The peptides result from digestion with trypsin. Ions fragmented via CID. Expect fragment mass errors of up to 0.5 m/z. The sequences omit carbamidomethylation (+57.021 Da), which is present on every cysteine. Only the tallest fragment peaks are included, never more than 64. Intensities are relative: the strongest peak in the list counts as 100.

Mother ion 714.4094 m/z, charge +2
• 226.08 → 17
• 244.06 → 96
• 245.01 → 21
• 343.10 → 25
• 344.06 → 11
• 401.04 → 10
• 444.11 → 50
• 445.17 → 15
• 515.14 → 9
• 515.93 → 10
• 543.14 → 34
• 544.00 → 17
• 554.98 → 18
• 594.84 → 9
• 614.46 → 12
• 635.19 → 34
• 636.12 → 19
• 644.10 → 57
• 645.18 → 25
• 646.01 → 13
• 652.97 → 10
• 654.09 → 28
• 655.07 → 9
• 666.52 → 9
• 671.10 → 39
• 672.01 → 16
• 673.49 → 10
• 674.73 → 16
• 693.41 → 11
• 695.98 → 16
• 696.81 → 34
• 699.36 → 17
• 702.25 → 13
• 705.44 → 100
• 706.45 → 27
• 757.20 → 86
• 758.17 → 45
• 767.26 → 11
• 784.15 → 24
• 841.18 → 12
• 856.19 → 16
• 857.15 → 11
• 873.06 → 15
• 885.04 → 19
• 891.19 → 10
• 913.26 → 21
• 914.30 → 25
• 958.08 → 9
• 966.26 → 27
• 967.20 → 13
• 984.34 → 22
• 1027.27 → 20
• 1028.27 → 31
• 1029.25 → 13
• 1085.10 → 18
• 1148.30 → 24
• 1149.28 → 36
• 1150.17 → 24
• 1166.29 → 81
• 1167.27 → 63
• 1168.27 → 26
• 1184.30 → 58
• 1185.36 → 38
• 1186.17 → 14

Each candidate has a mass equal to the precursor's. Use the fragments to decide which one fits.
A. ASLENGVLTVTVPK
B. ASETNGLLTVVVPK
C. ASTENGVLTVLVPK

Pick A, ASLENGVLTVTVPK.

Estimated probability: 99%
Labelled peaks: 343.10: y3, 444.11: y4, 543.14: y5, 644.10: y6, 757.20: y7, 856.19: y8, 913.26: y9, 1027.27: y10, 635.19: y12^2, 401.04: b4, 515.14: b5, 671.10: b7, 784.15: b8, 984.34: b10, 1184.30: b12, 554.98: b6-17, 654.09: b7-17, 767.26: b8-17, 966.26: b10-18, 244.06: y2 or a3, 705.44: parent-18^2, 445.17: y4 13C, 645.18: y6 13C, 655.07: b7-17 13C, 672.01: b7 13C, 758.17: y7 13C, 857.15: y8 13C, 967.20: b10-18 13C, 1185.36: b12 13C